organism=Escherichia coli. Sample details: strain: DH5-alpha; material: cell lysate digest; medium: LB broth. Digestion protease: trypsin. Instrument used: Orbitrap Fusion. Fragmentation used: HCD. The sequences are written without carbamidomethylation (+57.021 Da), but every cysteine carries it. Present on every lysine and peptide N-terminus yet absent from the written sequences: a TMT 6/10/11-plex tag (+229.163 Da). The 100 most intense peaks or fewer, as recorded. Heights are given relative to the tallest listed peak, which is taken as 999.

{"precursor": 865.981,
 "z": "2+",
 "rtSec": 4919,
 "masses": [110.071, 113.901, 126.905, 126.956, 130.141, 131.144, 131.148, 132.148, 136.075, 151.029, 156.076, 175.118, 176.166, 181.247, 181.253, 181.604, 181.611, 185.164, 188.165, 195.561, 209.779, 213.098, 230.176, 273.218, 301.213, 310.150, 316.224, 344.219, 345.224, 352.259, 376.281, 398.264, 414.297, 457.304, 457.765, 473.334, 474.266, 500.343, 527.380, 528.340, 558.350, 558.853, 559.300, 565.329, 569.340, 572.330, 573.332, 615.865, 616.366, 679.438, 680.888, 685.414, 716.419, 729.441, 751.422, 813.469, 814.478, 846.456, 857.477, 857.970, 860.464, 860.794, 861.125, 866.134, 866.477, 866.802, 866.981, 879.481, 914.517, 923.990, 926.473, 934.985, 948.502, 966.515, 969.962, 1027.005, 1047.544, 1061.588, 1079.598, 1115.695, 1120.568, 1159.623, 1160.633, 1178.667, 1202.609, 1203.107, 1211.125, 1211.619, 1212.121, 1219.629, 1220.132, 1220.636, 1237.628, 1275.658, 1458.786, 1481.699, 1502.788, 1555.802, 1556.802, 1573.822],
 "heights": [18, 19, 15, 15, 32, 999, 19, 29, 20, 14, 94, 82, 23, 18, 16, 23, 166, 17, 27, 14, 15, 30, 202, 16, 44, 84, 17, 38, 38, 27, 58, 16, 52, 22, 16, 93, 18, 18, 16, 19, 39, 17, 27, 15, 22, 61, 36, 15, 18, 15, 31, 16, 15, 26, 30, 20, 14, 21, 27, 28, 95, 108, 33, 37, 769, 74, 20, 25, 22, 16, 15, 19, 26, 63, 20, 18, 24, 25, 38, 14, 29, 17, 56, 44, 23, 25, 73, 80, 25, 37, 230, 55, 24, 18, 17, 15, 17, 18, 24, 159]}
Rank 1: NLDLQTLTEEAVR
Match confidence: 75%
Peak annotations:
ion	m/z
reporter ion	130.141
reporter ion	131.144
reporter ion	131.148
reporter ion 13C	132.148
y1	175.118
a1	316.224
b1	344.219
b2	457.304
y4	474.266
b3	572.330
b3 13C	573.332
b4	685.414
b5	813.469
b5 13C	814.478
prec-NH3²⁺	857.477
b6	914.517
y10	1159.623